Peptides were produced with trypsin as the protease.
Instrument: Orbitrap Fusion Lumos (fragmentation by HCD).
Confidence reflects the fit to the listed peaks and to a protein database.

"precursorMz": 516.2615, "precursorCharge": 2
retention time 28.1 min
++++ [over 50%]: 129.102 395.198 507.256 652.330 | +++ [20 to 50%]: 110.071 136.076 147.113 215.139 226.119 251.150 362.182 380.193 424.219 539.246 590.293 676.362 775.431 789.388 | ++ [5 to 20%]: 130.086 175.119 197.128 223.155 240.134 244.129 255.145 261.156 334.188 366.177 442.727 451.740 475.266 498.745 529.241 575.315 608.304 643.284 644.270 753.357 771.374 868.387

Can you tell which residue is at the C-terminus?
The residue is lysine (K).

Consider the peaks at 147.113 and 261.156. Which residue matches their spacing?
The spacing comes out at 114.043. That corresponds to asparagine (N), residue mass 114.043.

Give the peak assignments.
147.113 → y1
261.156 → y2
424.219 → y3
539.246 → y4
652.330 → y5
789.388 → y6
395.198 → y6++
451.740 → y7++
380.193 → b3
608.304 → b5
771.374 → b6
129.102 → y1-H2O
130.086 → y1-NH3
244.129 → y2-NH3
362.182 → b3-H2O
475.266 → b4-H2O
590.293 → b5-H2O
753.357 → b6-H2O
868.387 → b7-NH3
215.139 → a2
507.256 → prec-H2O++
223.155 → int LH-CO
251.150 → int LH
366.177 → int HLD
529.241 → int HLDY
110.071 → H immonium
136.076 → Y immonium

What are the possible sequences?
{"ELHLDYNK": "secure, 99%"}